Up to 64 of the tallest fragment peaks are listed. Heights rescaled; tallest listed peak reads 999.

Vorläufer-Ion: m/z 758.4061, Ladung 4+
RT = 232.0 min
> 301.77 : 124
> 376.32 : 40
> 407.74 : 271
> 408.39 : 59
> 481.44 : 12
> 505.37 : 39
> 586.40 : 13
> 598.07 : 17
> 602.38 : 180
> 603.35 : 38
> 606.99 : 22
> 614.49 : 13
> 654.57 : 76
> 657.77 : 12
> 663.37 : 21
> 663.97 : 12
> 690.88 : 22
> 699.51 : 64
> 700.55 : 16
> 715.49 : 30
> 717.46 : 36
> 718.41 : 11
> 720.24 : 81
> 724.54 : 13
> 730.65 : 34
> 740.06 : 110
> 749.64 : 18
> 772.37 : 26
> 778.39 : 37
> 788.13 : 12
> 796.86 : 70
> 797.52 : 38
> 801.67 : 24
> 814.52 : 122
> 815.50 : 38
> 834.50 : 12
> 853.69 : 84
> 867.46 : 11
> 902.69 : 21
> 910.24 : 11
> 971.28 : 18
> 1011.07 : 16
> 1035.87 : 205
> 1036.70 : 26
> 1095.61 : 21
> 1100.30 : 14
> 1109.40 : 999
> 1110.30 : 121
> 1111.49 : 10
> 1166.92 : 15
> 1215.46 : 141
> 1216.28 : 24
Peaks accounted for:
301.77 → y3^2+
376.32 → y1
407.74 → y5^2+
505.37 → y2
586.40 → b4
602.38 → y3
603.35 → y3 13C
654.57 → b11-H2O^2+
663.37 → b11^2+
699.51 → b5
700.55 → b5 13C
715.49 → y10^2+
717.46 → y4
718.41 → y4 13C
720.24 → b12^2+
796.86 → y11^2+
801.67 → b13^2+
814.52 → y5
815.50 → y5 13C
853.69 → y12^2+
902.69 → b15^2+
1035.87 → b17^2+
1109.40 → b18^2+
1215.46 → b20^2+
Sequence: (tmt)-GTVVIPTLDSLLYDSHEFPDPEK(tmt) 99%
Molecular formula: C133[13C]8H218N28[15N]2O43 | Calculated monoisotopic mass: 3029.6003 Da | Matched intensity: 78% | Bond coverage: 12 of 22 | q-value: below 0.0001 | Measured neutral mass: 3029.595 Da | Residues whose order the peaks leave open: G1-V4, P6-L11, D14-S15, H16-E17

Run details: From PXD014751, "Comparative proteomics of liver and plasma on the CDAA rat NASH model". Species sampled: Rattus norvegicus. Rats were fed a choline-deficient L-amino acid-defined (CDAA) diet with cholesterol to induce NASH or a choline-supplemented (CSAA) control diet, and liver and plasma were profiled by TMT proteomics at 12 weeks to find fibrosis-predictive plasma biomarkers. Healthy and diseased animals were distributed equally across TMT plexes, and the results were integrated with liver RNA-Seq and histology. Recorded for this sample: strain: Han Wistar (RjHan:WI); time: 12 weeks on diet; diet: CDAA and CSAA animals mixed in one TMT plex. Proteins were digested with trypsin. Instrument: Orbitrap Fusion Lumos (fragmentation by CID). MS2 resolution: low (0.5 m/z tolerance).